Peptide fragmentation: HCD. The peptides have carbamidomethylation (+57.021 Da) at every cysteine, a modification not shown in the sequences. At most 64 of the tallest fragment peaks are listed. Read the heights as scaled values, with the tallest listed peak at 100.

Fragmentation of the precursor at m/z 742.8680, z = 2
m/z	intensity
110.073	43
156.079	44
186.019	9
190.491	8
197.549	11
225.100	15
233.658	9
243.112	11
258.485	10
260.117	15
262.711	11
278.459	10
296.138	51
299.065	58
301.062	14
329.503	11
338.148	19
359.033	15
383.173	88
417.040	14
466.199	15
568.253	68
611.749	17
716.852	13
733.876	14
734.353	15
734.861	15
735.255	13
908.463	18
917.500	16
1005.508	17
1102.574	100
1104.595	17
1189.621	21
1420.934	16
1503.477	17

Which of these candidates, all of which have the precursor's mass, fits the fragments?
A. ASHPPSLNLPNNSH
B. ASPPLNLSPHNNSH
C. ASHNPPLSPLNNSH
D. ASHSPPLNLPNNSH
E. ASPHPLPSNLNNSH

Answer: D
Matched b and y ion counts: 6 for A, 2 for B, 3 for C, 9 for D and 2 for E.

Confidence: 99%
Matched peaks: 110.07 = imm H; 156.08 = y1; 225.10 = y2-H2O; 243.11 = y2; 296.14 = b3; 383.17 = b4; 568.25 = y5; 733.88 = precursor-H2O²⁺; 734.35 = precursor-NH3²⁺; 734.86 = precursor-NH3²⁺ 13C; 908.46 = y8; 917.50 = b9; 1005.51 = y9; 1102.57 = y10; 1189.62 = y11